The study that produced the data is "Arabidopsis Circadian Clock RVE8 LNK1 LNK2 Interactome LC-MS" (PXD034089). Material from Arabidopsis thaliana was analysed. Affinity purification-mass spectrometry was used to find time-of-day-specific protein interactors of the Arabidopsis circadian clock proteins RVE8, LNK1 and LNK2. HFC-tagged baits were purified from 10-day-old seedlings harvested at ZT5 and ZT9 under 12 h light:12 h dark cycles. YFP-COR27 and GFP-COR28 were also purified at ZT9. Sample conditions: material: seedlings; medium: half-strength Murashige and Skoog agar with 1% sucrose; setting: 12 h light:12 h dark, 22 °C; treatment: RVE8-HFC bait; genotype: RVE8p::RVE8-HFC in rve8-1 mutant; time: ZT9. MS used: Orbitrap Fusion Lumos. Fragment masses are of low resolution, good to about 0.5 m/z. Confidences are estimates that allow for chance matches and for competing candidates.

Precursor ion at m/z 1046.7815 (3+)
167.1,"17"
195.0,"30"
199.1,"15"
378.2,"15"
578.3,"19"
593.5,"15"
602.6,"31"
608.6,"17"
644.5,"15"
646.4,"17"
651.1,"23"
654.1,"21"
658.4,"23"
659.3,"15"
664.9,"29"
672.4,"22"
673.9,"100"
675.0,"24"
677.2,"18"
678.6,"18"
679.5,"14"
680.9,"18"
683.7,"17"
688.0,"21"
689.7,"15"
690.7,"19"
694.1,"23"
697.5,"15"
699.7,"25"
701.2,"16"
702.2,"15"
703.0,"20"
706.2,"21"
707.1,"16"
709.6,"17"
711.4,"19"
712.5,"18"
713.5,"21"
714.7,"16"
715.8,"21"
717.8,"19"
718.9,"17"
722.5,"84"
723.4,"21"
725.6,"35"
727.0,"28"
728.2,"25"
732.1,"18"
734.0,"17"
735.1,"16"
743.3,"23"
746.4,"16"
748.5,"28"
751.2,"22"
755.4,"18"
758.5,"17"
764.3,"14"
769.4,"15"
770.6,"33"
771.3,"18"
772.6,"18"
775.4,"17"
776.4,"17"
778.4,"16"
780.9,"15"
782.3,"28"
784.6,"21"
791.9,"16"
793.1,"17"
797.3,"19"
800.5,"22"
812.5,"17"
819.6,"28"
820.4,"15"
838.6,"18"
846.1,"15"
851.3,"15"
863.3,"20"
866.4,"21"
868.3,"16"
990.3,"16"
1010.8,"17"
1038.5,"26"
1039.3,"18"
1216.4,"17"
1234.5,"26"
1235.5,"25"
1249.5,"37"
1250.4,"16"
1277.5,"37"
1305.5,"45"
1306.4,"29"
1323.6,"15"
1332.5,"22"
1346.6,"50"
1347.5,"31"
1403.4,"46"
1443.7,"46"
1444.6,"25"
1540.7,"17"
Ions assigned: 673.9 is y14++, 722.5 is y15++, 1346.6 is y14, 1403.4 is b13-H3PO4, 1443.7 is y15, 1249.5 is y13, 770.6 is y16++, 602.6 is b11-H3PO4++, 1347.5 is y14 13C, 748.5 is y8, 819.6 is y17++, 1444.6 is y15 13C, 1332.5 is b12-H3PO4 or b26-H3PO4++, 751.2 is b13++ or b14-H3PO4++, 715.8 is b12++, 706.2 is b6-H3PO4, 863.3 is y9, 578.3 is y6, 677.2 is y7, 1540.7 is y16, 1250.4 is y13 13C, 199.1 is b2-H3PO4, 378.2 is y4
Candidate: [Acetyl]-S[Phospho]SS[Phospho]PSRNPTNAEAPPPPPTSTDAVAEGSSK (0.60); else [Acetyl]-S[Phospho]SSPS[Phospho]RNPTNAEAPPPPPTSTDAVAEGSSK (0.20)
The peaks do not settle the modification site.